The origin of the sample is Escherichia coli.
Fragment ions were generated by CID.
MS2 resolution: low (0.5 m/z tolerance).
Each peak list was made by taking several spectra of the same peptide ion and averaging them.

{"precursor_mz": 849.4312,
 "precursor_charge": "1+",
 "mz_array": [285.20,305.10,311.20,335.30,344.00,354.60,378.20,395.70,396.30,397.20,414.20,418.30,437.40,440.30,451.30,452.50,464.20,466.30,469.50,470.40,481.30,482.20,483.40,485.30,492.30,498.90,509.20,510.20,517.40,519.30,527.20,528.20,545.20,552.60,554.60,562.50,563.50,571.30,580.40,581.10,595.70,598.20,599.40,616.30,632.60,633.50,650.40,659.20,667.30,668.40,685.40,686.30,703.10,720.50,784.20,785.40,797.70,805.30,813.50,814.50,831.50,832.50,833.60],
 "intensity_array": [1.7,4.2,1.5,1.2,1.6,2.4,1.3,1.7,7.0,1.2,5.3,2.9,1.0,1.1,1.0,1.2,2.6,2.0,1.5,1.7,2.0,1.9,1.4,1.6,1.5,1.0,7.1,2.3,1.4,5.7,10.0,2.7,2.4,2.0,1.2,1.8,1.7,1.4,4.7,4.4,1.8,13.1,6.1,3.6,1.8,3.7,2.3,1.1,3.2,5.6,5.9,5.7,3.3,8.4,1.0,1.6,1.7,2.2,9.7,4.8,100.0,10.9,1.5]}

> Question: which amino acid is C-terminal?
Lysine (K)

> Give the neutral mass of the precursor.
848.424 Da, found by subtracting 1.00728 from the m/z and multiplying the difference by 1.

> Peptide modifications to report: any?
No.

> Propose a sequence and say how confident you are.
ESNTLASK (99%)

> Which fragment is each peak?
ion	m/z
b5-H2O	527.20
b5-H2O iso1	528.20
b6-H2O	598.20
y7	720.50
precursor-H2O	831.50

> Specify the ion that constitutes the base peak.
m/z 831.50 corresponds to precursor-H2O, i.e. the whole peptide after loss of water.

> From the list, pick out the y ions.
y7.

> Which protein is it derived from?
Endoribonuclease YicC (yicC, P23839), residues 252 to 259.

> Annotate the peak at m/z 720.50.
The annotation at m/z 720.50 is y7, which stands for the last 7 residues (SNTLASK), charge 1+.